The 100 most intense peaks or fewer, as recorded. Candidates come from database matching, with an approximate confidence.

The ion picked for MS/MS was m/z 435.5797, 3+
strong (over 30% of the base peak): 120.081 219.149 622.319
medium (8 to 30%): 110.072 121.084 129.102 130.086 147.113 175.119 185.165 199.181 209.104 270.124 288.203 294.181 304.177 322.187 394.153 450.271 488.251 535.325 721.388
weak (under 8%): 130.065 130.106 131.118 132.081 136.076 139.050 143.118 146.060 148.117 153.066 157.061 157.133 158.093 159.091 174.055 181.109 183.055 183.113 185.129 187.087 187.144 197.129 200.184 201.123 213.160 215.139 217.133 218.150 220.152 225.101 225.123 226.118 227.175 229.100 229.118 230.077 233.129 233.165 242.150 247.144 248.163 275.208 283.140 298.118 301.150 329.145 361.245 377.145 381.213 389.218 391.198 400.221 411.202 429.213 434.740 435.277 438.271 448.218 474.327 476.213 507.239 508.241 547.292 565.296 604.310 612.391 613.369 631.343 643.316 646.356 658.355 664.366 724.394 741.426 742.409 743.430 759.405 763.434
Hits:
* EWLIVEPYKK: 90%
Modified residues: none; Molecular formula: C64H97N13O16; Theoretical neutral mass: 1303.7176 Da; Matched intensity: 17%; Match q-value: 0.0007; Order taken from the database: E1-L3
Marked peaks: 129.102 y_1-H2O, 130.086 y_1-NH3, 130.106 y_1-H2O 13C, 136.076 Imm-Y, 147.113 y_1, 148.117 y_1 13C, 159.091 Imm-W, 275.208 y_2, 298.118 b_2-H2O, 411.202 b_3-H2O, 429.213 b_3, 438.271 y_3, 535.325 y_4, 646.356 y_5-H2O, 664.366 y_5, 763.434 y_6

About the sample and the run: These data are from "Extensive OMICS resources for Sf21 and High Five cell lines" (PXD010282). Organisms in this study: Spodoptera frugiperda and Trichoplusia ni. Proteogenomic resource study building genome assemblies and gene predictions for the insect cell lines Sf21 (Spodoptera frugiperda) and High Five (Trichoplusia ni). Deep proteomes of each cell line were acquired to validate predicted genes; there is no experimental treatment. Proteolysis was carried out with trypsin. The peak lists were processed by MaxQuant, which moves fragments of known charge to their 1+ m/z.